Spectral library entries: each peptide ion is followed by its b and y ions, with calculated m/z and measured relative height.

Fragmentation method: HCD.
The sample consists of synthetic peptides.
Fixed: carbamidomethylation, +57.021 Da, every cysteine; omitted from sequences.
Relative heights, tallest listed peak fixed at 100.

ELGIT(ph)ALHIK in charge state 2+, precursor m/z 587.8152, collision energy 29
147.113,50[y_1] 243.134,35[b_2] 260.197,39[y_2] 300.155,35[b_3] 397.256,52[y_3]
466.752,55[y_8^2+] 510.340,39[y_4] 523.294,26[y_9^2+] 581.377,57[y_5] 665.291,8[b_6]
762.391,46[y_6] 932.497,100[y_8]

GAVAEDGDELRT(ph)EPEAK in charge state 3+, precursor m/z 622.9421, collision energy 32
129.066,29[b_2] 147.113,41[y_1] 218.150,56[y_2] 228.134,58[b_3] 299.171,19[b_4]
444.245,75[y_4] 573.288,20[y_5] 662.793,43[y_11^2+] 720.306,25[y_12^2+] 784.827,20[y_13^2+]
820.346,100[y_14^2+] 905.399,15[y_16^2+] 1324.578,22[y_11]

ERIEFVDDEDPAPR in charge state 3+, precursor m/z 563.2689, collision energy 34
175.119,5[y_1] 220.634,17[y_4^2+] 272.172,12[y_2] 278.148,2[y_5^2+] 286.151,3[b_2]
343.209,7[y_3] 399.235,2[b_3] 440.262,100[y_4] 528.278,20[b_4] 555.289,8[y_5]
675.346,32[b_5] 684.331,4[y_6] 774.414,11[b_6] 799.358,5[y_7] 889.441,9[b_7]
914.385,9[y_8] 1004.468,10[b_8] 1133.511,1[b_9] 1248.538,4[b_10]

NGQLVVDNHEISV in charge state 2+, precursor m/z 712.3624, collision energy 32
118.086,4[y_1] 172.072,17[b_2] 205.118,22[y_2] 300.130,100[b_3] 413.214,36[b_4]
512.283,7[b_5] 553.765,1[b_10^2+] 584.304,9[y_5] 698.347,7[y_6] 813.374,13[y_7]
912.442,32[y_8] 977.480,2[b_9] 1011.511,25[y_9] 1106.522,7[b_10] 1124.595,17[y_10]
1219.607,3[b_11]

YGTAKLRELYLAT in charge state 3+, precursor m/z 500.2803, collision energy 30
120.066,100[y_1] 191.103,18[y_2] 221.092,19[b_2] 322.140,10[b_3] 393.177,5[b_4]
460.253,4[b_8^2+] 516.795,15[b_9^2+] 580.334,7[y_5] 598.327,58[b_10^2+] 639.874,5[y_11^2+]
654.869,34[b_11^2+] 668.385,3[y_12^2+] 690.388,17[b_12^2+] 919.500,3[b_8] 1032.584,10[b_9]
1195.647,8[b_10]

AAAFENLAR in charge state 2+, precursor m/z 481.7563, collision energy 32
143.081,77[b_2] 175.119,22[y_1] 214.119,30[b_3] 246.156,13[y_2] 359.240,8[y_3]
361.187,1[b_4] 375.201,12[y_6^2+] 410.719,1[y_7^2+] 473.283,55[y_4] 602.326,100[y_5]
749.394,79[y_6] 820.431,81[y_7] 891.468,7[y_8]

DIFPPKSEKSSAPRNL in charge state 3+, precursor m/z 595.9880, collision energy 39
132.102,16[y_1] 229.118,47[b_2] 499.299,39[y_4] 544.788,8[y_10^2+] 565.298,5[b_10^2+]
570.336,26[y_5] 608.836,16[y_11^2+] 657.368,100[y_6] 705.889,82[y_13^2+] 744.400,58[y_7]
872.495,21[y_8] 1001.537,11[y_9] 1088.569,37[y_10] 1216.664,13[y_11] 1313.717,21[y_12]

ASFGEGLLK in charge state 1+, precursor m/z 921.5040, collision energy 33
147.113,42[y_1] 260.197,77[y_2] 306.145,20[b_3] 373.281,49[y_3] 430.302,100[y_4]
492.209,20[b_5] 549.230,58[b_6] 559.345,28[y_5] 616.366,49[y_6] 662.314,52[b_7]
763.435,54[y_7] 850.467,30[y_8]

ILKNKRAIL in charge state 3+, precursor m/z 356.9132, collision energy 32
132.102,15[y_1] 227.175,2[b_2] 245.186,2[y_2] 357.735,5[y_6^2+] 377.258,2[b_6^2+]
412.777,17[b_7^2+] 421.782,53[y_7^2+] 469.313,6[b_4] 472.324,11[y_4] 478.324,31[y_8^2+]
600.419,23[y_5] 714.462,100[y_6] 824.547,3[b_7] 842.557,13[y_7]

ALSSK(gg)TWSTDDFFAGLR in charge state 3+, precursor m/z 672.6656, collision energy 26
175.119,6[y_1] 185.128,42[b_2] 272.160,7[b_3] 282.169,4[y_5^2+] 288.203,2[y_2]
345.224,20[y_3] 355.703,4[y_6^2+] 413.216,1[y_7^2+] 416.262,36[y_4] 488.248,1[b_8^2+]
521.254,4[y_9^2+] 563.330,48[y_5] 564.770,2[y_10^2+] 596.286,2[b_10^2+] 601.330,6[b_5]
653.799,5[b_11^2+] 657.809,4[y_11^2+] 702.378,7[b_6] 708.333,3[y_12^2+] 710.398,23[y_6]
727.333,3[b_12^2+] 800.868,1[b_13^2+] 825.425,26[y_7] 829.402,15[y_13^2+] 872.918,17[y_14^2+]
888.457,8[b_7] 916.434,100[y_15^2+] 940.452,27[y_8] 972.976,2[y_16^2+] 975.489,5[b_8]
1041.500,20[y_9] 1128.532,26[y_10] 1306.591,4[b_11] 1314.611,9[y_11] 1415.659,9[y_12]
1453.659,2[b_12]

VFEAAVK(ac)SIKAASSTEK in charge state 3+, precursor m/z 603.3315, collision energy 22
247.144,20[b_2] 376.187,5[b_3] 447.224,3[b_4] 511.280,3[y_10^2+] 596.333,4[y_11^2+]
645.867,9[y_12^2+] 681.385,13[y_13^2+] 693.341,1[y_7] 716.904,27[y_14^2+] 781.425,100[y_15^2+]
854.959,17[y_16^2+]

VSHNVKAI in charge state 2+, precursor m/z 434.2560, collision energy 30
132.102,82[y_1] 187.108,6[b_2] 203.139,85[y_2] 324.167,40[b_3] 331.234,66[y_3]
333.190,17[b_6^2+] 368.709,96[b_7^2+] 430.302,41[y_4] 438.210,37[b_4] 537.278,100[b_5]
665.373,52[b_6] 736.410,52[b_7]

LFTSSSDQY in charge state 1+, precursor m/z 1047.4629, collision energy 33
261.160,100[b_2] 310.140,30[y_2] 362.207,44[b_3] 425.167,9[y_3] 449.239,11[b_4]
512.199,5[y_4] 536.271,5[b_5] 599.231,5[y_5] 686.263,4[y_6] 738.330,10[b_7]
787.310,8[y_7] 866.389,8[b_8]